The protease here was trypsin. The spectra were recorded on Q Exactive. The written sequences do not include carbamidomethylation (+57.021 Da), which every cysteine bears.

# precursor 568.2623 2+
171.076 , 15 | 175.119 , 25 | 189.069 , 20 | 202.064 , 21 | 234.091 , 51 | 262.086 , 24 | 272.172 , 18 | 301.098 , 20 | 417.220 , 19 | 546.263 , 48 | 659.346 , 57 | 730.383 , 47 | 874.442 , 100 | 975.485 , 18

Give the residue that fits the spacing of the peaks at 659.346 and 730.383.
With a residue mass of 71.037, alanine (A) matches the gap of 71.037.

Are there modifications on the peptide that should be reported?
No reportable modification.

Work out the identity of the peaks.
y1 +R at 175.119 | y3 +NQ at 417.220 | y4 +E at 546.263 | y5 +L at 659.346 | y6 +A at 730.383 | y8 +GS at 874.442 | y9 +T at 975.485 | b2 +CT at 262.086 | b3-H2O at 301.098 | a2 at 234.091

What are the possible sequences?
CTGSALENQR
How sure: high, 99%

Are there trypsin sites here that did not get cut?
No.

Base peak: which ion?
The ion y8 gives the peak at m/z 874.442; it corresponds to the last 8 residues (GSALENQR), charge 1+.

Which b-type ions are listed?
b2.